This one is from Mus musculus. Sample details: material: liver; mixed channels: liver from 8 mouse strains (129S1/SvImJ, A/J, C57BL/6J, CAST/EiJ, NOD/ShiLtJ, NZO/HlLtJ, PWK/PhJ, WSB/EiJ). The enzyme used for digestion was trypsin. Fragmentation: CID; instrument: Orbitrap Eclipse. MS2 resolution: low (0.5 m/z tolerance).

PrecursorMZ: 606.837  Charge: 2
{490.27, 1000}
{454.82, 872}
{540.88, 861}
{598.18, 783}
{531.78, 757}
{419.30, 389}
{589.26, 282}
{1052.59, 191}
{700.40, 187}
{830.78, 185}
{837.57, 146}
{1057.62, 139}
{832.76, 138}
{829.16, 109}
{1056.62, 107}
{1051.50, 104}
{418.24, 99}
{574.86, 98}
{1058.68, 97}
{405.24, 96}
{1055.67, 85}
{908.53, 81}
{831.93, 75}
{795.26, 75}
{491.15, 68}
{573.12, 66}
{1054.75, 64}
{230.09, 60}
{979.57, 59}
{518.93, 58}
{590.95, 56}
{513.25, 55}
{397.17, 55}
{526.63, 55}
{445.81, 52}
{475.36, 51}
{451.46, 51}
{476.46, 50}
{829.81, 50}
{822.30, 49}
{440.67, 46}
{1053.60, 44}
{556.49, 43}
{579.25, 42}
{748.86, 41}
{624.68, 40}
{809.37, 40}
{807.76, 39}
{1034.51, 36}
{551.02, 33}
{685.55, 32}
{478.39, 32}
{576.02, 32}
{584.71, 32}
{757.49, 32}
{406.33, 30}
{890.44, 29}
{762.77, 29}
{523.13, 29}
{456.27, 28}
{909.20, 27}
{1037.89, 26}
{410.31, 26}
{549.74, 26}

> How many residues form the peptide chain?
Its length is 9 residues.

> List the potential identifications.
- [TMTpro]-IGPQHAATN, 0.99

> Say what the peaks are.
- 418.24: b_1
- 419.30: b_5^2
- 454.82: b_6^2
- 475.36: b_2
- 490.27: b_7^2
- 513.25: y_5
- 531.78: b_8-H2O^2
- 540.88: b_8^2
- 598.18: p-H2O^2
- 700.40: b_4
- 795.26: y_8
- 837.57: b_5
- 890.44: b_6-H2O
- 908.53: b_6
- 979.57: b_7
- 1052.59: a_8